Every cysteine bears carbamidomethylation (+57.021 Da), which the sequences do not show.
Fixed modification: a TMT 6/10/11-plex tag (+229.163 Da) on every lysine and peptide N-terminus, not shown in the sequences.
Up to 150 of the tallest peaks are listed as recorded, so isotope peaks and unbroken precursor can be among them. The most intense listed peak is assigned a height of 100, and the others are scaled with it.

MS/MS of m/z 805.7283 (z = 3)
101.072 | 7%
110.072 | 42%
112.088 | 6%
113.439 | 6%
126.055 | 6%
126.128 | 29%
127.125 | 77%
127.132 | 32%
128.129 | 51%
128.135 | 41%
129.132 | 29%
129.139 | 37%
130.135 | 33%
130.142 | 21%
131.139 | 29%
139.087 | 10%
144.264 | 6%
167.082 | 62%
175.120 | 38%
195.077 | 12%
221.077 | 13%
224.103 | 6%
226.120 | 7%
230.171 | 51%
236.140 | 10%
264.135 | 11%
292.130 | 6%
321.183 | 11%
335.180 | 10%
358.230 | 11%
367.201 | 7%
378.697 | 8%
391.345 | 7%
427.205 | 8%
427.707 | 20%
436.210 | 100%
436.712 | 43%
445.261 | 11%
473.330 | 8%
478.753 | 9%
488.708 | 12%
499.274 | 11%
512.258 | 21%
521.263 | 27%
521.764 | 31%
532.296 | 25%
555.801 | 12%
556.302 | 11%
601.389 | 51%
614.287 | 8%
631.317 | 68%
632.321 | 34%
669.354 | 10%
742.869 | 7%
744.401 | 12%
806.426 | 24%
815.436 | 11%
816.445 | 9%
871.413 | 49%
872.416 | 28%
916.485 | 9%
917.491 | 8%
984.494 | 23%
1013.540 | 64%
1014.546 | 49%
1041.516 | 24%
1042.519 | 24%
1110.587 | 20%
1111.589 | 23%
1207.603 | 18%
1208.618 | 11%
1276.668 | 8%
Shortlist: {"QSSHSDLGPS[Phospho]PPTALPSSANR": 0.99}
Chemical formula: C95[13C]4H161N29[15N]O38P | Mass error: +8.3 ppm | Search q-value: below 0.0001 | Measured neutral mass: 2414.163 Da
Interpreted peaks: 175.12: y1, 631.32: y6, 744.40: y7, 815.44: y8, 916.49: y9, 1013.54: y10, 1110.59: y11, 555.80: y11^2, 358.23: b1, 445.26: b2, 532.30: b3, 669.35: b4, 335.18: b4^2, 378.70: b5^2, 871.41: b6, 436.21: b6^2, 984.49: b7, 1041.52: b8, 521.26: b8^2, 614.29: y6-NH3, 1276.67: y13-H3PO4, 427.21: b6-H2O^2, 512.26: b8-H2O^2, 1207.60: b10-H3PO4, 367.20: internal-PPTA, 101.07: imm Q, 110.07: imm H, 112.09: imm R-NH3, 230.17: intact tag, 126.13: reporter ion, 127.13: reporter ion, 127.13: reporter ion, 128.13: reporter ion, 128.14: reporter ion, 129.13: reporter ion, 129.14: reporter ion, 130.14: reporter ion, 130.14: reporter ion, 131.14: reporter ion, 436.71: b6^2+i, 521.76: b8^2+i, 556.30: y11^2+i, 632.32: y6+i, 816.45: y8+i, 872.42: b6+i, 917.49: y9+i, 1014.55: y10+i, 1042.52: b8+i, 1111.59: y11+i

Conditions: Sampled organism(s): Mus musculus. Conditions of this sample: method: TMT labelled, phosphopeptide enrichment, LC-MS/MS. Digestion enzyme: trypsin. These are HCD spectra.